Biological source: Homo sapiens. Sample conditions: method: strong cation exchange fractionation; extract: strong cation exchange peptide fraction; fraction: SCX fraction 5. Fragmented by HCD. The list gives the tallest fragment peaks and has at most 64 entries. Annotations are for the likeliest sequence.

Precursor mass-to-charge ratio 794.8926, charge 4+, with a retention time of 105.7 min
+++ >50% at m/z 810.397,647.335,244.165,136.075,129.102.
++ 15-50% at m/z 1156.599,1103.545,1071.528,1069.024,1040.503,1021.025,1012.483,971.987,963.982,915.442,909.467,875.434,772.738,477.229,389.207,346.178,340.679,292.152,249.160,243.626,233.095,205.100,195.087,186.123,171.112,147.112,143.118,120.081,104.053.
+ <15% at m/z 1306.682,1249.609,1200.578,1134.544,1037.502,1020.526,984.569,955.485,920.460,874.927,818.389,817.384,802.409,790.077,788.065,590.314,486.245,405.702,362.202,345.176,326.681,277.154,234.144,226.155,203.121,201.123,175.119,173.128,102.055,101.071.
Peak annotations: 147.11 -> y1 +K; 234.14 -> y2 +S; 362.20 -> y3 +Q; 477.23 -> y4 +D; 590.31 -> y5 +L; 647.34 -> y6 +G; 810.40 -> y7 +Y; 405.70 -> y7^2+; 909.47 -> y8 +V; 1040.50 -> y9 +M; 1200.58 -> y22^2+; 195.09 -> b2 +GH; 486.25 -> b5 +PPP; 243.63 -> b5^2+; 292.15 -> b6^2+ +P; 340.68 -> b7^2+ +P; 389.21 -> b8^2+ +P; 1012.48 -> b20^2+; 1069.02 -> b21^2+ +L; 1134.54 -> b22^2+ +M; 129.10 -> y1-H2O; 345.18 -> y3-NH3; 143.12 -> int(GL-CO); 171.11 -> int(GL); 101.07 -> Q immonium; 102.06 -> E immonium; 104.05 -> M immonium; 136.08 -> Y immonium
Suggested sequence: GHPPPPPPPPEYGPHADSPVLMVYGLDQSK
Chance of being right: 0.99
Chemical formula: C146H214N36O42S
Bonds covered: 15 of 29
Protein's organism: Homo sapiens
Precursor neutral mass: 3175.541 Da
Order taken from the database: G1-H2, P9-V20